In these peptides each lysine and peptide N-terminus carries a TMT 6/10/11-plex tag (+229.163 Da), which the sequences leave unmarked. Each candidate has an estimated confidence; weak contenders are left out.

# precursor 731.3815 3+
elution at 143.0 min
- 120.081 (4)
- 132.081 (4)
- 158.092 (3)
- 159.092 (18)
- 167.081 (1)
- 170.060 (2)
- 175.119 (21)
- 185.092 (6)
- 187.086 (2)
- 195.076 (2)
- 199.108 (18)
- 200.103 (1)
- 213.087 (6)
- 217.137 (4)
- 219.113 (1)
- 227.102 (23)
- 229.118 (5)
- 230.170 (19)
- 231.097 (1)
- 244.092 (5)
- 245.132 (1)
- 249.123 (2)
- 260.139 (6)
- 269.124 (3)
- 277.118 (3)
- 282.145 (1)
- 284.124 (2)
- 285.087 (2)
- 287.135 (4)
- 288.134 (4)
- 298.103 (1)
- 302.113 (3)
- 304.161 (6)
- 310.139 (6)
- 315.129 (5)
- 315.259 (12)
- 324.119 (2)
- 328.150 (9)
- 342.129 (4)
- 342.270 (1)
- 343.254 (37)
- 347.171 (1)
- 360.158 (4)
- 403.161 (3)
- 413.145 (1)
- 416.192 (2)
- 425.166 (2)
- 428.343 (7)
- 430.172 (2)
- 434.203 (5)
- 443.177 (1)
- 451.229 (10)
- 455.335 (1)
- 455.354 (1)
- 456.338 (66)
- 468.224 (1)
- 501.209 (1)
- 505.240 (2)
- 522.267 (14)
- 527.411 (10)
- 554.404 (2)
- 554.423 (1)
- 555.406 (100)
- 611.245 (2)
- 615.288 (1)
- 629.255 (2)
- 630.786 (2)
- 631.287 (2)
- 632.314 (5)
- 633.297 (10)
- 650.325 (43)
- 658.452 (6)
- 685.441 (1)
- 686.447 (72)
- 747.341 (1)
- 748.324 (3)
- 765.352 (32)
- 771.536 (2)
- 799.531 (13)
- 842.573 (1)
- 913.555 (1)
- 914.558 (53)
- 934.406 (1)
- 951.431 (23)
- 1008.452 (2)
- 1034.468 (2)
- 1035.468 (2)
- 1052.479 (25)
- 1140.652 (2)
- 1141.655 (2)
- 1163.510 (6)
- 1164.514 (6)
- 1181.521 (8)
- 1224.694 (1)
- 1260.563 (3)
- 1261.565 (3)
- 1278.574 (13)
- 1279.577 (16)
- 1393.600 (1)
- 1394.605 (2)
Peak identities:
imm. F: 120.081
y1-NH3: 158.092
imm. W: 159.092
y1: 175.119
internal DP-CO: 185.092
internal PE-CO: 199.108
internal QA: 200.103
internal DP: 213.087
internal MI-CO: 217.137
internal AF: 219.113
internal PE: 227.102
internal ID: 229.118
whole tag: 230.170
internal ET: 231.097
internal DQ: 244.092
internal MI: 245.132
internal FE-CO: 249.123
internal TW-CO: 260.139
internal FE: 277.118
y2-NH3: 287.135
internal TW: 288.134
internal WD: 302.113
y2: 304.161
internal PET-H2O: 310.139
internal DQA: 315.129
a1: 315.259
internal DPE-H2O: 324.119
internal PET: 328.150
internal DPE: 342.129
b1: 343.254
internal QAF: 347.171
internal MID: 360.158
internal TWD: 403.161
a2: 428.343
internal WDQ: 430.172
y3-NH3: 434.203
internal DPET: 443.177
y3: 451.229
b2: 456.338
internal WDQA: 501.209
y4-NH3: 505.240
y4: 522.267
a3: 527.411
b3: 555.406
internal PETWD: 629.255
y10-H2O++: 630.786
y10-H2O++ isotope: 631.287
y5-H2O: 632.314
y5-NH3: 633.297
y5: 650.325
a4: 658.452
b4: 686.447
y6-H2O: 747.341
y6-NH3: 748.324
y6: 765.352
a5: 771.536
b5: 799.531
b6: 914.558
y7-NH3: 934.406
y7: 951.431
y8-H2O: 1034.468
y8-H2O isotope: 1035.468
y8: 1052.479
b8: 1140.652
b8 isotope: 1141.655
y9-H2O: 1163.510
y9-H2O isotope: 1164.514
y9: 1181.521
y10-H2O: 1260.563
y10-H2O isotope: 1261.565
y10: 1278.574
y10 isotope: 1279.577
y11: 1393.600
y11 isotope: 1394.605
Match: LLVMIDPETWDQAFER (99%)
Modifications: only the fixed ones
Formula: C97[13C]4H155N22[15N]O29S
Theoretical neutral mass: 2191.1186 Da
Error: +1.8 ppm
Matched intensity: 95%
Bond coverage: 15 of 15
Protein: Ryanodine receptor (RyR, Q24498)
Measured neutral mass: 2191.123 Da

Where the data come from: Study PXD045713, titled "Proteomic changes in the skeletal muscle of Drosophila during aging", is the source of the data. Source species: Drosophila melanogaster. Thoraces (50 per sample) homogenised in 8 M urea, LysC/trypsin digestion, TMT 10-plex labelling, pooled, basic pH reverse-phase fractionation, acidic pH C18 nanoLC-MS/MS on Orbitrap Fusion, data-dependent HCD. Experimental condition: run type: fraction series; strain: w1118; material: thorax (skeletal muscle), male; mixed conditions: age 1 week and 8 weeks; fraction: 8. Digestion: trypsin. These are HCD spectra acquired on Orbitrap Fusion.